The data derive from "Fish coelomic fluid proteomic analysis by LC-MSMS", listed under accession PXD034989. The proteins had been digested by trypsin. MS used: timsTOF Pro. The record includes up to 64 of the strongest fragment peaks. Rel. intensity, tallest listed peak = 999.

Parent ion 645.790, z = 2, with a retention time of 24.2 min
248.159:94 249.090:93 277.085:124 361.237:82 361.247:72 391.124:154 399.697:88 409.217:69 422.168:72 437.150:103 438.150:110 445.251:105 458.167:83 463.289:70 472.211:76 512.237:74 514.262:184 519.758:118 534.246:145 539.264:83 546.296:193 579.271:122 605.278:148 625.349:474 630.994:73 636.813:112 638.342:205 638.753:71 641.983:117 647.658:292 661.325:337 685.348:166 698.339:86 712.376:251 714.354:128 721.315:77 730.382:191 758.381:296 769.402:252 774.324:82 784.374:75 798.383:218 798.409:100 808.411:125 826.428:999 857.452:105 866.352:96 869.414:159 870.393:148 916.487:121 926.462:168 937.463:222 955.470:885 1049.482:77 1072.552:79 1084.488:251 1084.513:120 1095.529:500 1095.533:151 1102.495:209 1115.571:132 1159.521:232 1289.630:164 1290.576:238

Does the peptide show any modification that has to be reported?
Yes, oxidation on M3.

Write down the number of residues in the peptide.
12 residues long.

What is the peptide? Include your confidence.
MGM(ox)EGGSYTLTK
Estimated confidence: 0.95
Competing matches: none

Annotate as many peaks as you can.
| m/z | ion |
|---|---|
| 826.428 | y8 |
| 955.470 | y9 |
| 1095.529 | y11-CH4SO |
| 625.349 | y5 |
| 769.402 | y7 |
| 712.376 | y6 |
| 1084.488 | y10-H2O |
| 1159.521 | y11 |
| 937.463 | y9-H2O |
| 1102.495 | y10 |
| 391.124 | internal GM(ox)EG |
| 808.411 | y8-H2O |
| 248.159 | y2 |
| 458.167 | b5-CH4SO |
| 361.247 | y3 |

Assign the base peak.
m/z 826.428 is labelled y8, which refers to the last 8 residues (GGSYTLTK), charge 1+.

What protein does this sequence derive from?
C3/C5 convertase (A0A8C7SB94, Oncorhynchus mykiss), residues 35 to 46 (other genes whose proteins hold it: 3).

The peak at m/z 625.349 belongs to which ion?
The peak at m/z 625.349 is the ion y5, which here means the last 5 residues (YTLTK), charge 1+.